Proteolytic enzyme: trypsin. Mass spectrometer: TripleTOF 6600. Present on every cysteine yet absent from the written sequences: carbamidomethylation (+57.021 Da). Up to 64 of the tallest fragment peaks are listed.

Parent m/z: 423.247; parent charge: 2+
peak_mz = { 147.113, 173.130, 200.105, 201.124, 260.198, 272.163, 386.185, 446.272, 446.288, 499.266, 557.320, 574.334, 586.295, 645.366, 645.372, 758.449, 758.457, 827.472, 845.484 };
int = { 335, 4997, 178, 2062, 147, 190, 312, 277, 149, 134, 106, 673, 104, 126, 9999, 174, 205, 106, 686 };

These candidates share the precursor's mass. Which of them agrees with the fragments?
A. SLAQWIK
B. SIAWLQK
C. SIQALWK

SLAQWIK, labeled A. Matched b and y ion counts: 9 for A, 6 for B and 5 for C.

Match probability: 99%
Fragment ions:
645.372	y5
173.130	a2
201.124	b2
845.484	parent
574.334	y4
147.113	y1
386.185	internal AQW
446.272	y3
758.457	y6
272.163	b3
200.105	internal AQ
260.198	y2
499.266	internal LAQW
586.295	b5